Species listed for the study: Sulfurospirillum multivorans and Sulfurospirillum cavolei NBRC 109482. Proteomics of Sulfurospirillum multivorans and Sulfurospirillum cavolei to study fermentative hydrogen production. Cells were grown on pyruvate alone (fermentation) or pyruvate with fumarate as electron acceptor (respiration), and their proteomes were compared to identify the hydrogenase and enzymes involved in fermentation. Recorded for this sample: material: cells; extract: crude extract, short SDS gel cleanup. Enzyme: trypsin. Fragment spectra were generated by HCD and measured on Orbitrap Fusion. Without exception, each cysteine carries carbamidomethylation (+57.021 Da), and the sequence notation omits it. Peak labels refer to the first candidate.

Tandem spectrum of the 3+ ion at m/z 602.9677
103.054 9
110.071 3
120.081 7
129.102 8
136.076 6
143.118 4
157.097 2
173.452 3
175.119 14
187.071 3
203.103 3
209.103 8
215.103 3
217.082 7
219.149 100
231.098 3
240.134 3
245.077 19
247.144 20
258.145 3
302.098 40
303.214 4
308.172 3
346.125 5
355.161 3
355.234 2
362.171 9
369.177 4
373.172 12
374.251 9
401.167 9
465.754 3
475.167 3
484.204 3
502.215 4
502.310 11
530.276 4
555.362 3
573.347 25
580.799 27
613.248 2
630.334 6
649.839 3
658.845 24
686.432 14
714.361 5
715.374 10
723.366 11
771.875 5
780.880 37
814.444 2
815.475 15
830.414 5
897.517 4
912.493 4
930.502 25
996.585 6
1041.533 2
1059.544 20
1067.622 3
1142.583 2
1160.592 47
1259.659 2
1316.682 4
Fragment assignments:
y1 +R: 175.12
y2 +K: 303.21
y3 +A: 374.25
y4 +Q: 502.31
y5 +A: 573.35
y6 +L: 686.43
y7 +E: 815.48
y8 +D: 930.50
y8 2+: 465.75
y9 +E: 1059.54
y9 2+: 530.28
y10 +T: 1160.59
y10 2+: 580.80
y11 +V: 1259.66
y11 2+: 630.33
y12 +G: 1316.68
y12 2+: 658.85
y13 2+ +E: 723.37
y14 2+ +D: 780.88
y15 2+ +V: 830.41
b2 +FV: 247.14
b3 +D: 362.17
y8-H2O: 912.49
y9-H2O: 1041.53
y10-H2O: 1142.58
y12-H2O 2+: 649.84
y13-H2O 2+: 714.36
y14-H2O 2+: 771.88
a2: 219.15
internal-GV-CO: 129.10
internal-GV: 157.10
internal-EG: 187.07
internal-TE-CO: 203.10
internal-VD: 215.10
internal-DE-CO: 217.08
internal-TE: 231.10
internal-GVT-H2O: 240.13
internal-DE: 245.08
internal-GVT: 258.15
internal-DEG: 302.10
internal-TED: 346.13
internal-VDEG: 401.17
internal-TEDE: 475.17
imm(F): 120.08
Interpretation: FVDEGVTEDELAQAKR
Assignment confidence: near certain, 99%
Modified residues: none | Monoisotopic mass: 1805.8796 Da | Precursor error: +0.9 ppm | Share of listed intensity explained: 86% | Bond coverage: 15 of 15 | Source protein: Zinc protease-like protein (SMUL_1087, A0AA86DXR4) | Position in protein: 329-344 | Taxon: Sulfurospirillum multivorans | Observed mass: 1805.881 Da | Residues the ladder does not order: none